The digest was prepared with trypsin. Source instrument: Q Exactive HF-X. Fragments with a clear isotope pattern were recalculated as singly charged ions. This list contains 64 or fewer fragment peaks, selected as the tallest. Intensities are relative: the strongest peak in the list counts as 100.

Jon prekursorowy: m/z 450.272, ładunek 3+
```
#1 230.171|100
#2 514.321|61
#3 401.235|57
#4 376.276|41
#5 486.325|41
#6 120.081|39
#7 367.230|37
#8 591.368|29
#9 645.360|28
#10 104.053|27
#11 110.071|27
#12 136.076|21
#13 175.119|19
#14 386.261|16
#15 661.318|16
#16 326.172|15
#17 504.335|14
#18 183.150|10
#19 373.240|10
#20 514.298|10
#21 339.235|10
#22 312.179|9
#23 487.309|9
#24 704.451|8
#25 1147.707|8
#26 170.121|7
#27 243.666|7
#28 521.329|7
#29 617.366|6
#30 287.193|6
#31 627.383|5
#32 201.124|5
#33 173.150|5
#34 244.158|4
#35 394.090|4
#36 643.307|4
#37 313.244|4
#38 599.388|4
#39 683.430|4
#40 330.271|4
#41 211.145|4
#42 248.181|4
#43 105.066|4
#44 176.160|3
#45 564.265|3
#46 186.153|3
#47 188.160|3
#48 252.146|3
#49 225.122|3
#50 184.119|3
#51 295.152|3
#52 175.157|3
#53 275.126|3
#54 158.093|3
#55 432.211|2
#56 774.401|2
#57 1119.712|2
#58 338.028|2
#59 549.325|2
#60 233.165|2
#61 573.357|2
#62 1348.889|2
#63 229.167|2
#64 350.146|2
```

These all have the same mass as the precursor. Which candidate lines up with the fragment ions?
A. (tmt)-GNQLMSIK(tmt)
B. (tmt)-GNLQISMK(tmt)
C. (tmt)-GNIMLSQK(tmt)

Choice C, (tmt)-GNIMLSQK(tmt). Count the b and y ions that match: 3 for A, 4 for B and 8 for C.

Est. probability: 99%
Peak assignments: intact tag 230.171, b3 514.321, b2 401.235, y1 376.276, a3 486.325, y3 591.368, b4 645.360, immonium M 104.053, y2 504.335, a2 373.240, y2-NH3 487.309, y4 704.451, a4 617.366, b1 287.193, int(LS) 201.124, y2-NH3++ 244.158, y3-H2O 573.357